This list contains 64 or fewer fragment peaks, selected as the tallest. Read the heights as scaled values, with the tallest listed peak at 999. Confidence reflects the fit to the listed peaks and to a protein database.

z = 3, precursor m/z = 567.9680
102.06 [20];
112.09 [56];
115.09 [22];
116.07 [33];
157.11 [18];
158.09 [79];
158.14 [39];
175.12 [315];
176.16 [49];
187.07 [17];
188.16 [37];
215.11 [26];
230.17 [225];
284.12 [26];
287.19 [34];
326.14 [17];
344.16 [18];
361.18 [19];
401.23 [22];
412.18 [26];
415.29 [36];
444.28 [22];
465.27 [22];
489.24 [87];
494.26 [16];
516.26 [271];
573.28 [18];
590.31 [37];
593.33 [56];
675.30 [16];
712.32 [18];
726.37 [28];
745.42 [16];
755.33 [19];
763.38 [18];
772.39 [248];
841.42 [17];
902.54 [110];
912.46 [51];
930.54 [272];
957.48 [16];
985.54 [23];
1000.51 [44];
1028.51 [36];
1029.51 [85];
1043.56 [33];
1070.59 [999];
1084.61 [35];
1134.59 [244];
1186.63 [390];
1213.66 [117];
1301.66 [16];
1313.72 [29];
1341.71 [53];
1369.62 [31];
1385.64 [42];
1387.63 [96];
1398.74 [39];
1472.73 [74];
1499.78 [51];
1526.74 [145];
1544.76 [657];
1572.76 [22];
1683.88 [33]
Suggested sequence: (tmt)-GNDGK(tmt)PGEQGER (99%)
Modifications: a TMT 6/10/11-plex tag on the N-terminus and a TMT 6/10/11-plex tag on K5
Elemental formula: C64[13C]8H118N20[15N]2O25
Calculated mass: 1700.8848 Da
Precursor error: -1.5 ppm
Matched intensity: 40%
Bonds covered: 11 of 11
Protein: Fibrillar collagen NC1 domain-containing protein (NEMVEDRAFT_v1g80945, A7RG67)
Species: Nematostella vectensis
Observed mass: 1700.882 Da
Annotated peaks: 102.06 immonium E; 112.09 immonium R-NH3; 157.11 y(1)-H2O+; 158.09 y(1)-NH3+; 175.12 y(1)+; 230.17 cleaved tag; 284.12 int PGE; 287.19 b(1)+; 344.16 y(3)-NH3+; 361.18 y(3)+; 401.23 b(2)+; 412.18 int PGEQ; 489.24 y(4)+; 516.26 b(3)+; 573.28 b(4)+; 675.30 y(6)+; 755.33 y(7)-NH3+; 902.54 a(5)+; 930.54 b(5)+; 1084.61 b(7)+; 1186.63 y(9)+; 1213.66 b(8)+; 1301.66 y(10)+; 1313.72 a(9)+; 1341.71 b(9)+; 1398.74 b(10)+

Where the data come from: Material from Nematostella vectensis was analysed. Sample details: material: decellularized mesoglea (extracellular matrix). Cleaved with trypsin. The instrument in this experiment was Q Exactive.